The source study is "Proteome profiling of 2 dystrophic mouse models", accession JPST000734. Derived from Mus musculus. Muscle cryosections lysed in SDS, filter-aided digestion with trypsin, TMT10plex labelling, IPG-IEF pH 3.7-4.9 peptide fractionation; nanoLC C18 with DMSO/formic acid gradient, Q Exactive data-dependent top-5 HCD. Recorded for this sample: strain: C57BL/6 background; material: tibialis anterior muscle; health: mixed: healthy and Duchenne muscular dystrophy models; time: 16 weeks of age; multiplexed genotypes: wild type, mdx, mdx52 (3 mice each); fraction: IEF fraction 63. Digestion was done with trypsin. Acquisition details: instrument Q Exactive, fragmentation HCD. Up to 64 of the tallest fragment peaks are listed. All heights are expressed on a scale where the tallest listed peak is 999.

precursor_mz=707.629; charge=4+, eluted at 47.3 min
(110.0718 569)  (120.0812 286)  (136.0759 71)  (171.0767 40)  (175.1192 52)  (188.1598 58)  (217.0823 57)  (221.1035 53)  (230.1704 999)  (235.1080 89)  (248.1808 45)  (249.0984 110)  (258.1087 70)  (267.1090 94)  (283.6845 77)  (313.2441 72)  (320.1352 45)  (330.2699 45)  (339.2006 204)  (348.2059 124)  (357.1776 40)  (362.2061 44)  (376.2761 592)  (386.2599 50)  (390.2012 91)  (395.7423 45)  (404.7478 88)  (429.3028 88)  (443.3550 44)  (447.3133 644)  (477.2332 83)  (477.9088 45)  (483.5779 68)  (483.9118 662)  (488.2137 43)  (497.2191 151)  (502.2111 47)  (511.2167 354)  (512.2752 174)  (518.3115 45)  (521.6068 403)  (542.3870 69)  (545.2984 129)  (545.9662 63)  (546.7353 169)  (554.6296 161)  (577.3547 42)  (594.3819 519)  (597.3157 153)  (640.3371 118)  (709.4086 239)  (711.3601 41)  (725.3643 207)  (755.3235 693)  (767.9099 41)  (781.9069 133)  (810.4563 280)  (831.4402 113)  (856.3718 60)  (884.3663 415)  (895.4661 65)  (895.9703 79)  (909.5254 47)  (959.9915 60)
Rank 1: (+229.16)-C(+57.02)SYDEHAK(+229.16)LVQEVTDFAK(+229.16) (99%)
PTMs: a TMT 6/10/11-plex tag on the N-terminus, carbamidomethylation on C1, a TMT 6/10/11-plex tag on K8 and a TMT 6/10/11-plex tag on K18; Monoisotopic mass: 2826.4831 Da; Cleavages seen: 16 of 17; Protein match: Albumin (Alb, P07724); Location: 58-75; Protein's organism: Mus musculus
Explained peaks: 110.0718 [immonium H], 120.0812 [immonium F], 136.0759 [immonium Y], 217.0823 [int TD], 230.1704 [tag ion], 249.0984 [int EH-H2O], 258.1087 [int QE], 267.1090 [int EH], 357.1776 [int VQE], 362.2061 [a1], 376.2761 [y1], 390.2012 [b1], 429.3028 [y2-H2O], 447.3133 [y2], 477.2332 [b2], 483.9118 [b8^3], 502.2111 [b6-H2O^2], 511.2167 [b6^2], 521.6068 [b9^3], 542.3870 [int AK(+229.16)L], 546.7353 [b7^2], 554.6296 [b10^3], 577.3547 [y3-NH3], 594.3819 [y3], 597.3157 [b11^3], 709.4086 [y4], 725.3643 [b8^2], 755.3235 [b4], 781.9069 [b9^2], 810.4563 [y5], 831.4402 [b10^2], 856.3718 [a5], 884.3663 [b5], 895.4661 [b11^2], 895.9703 [b11^2 M+1], 909.5254 [y6], 959.9915 [b12^2]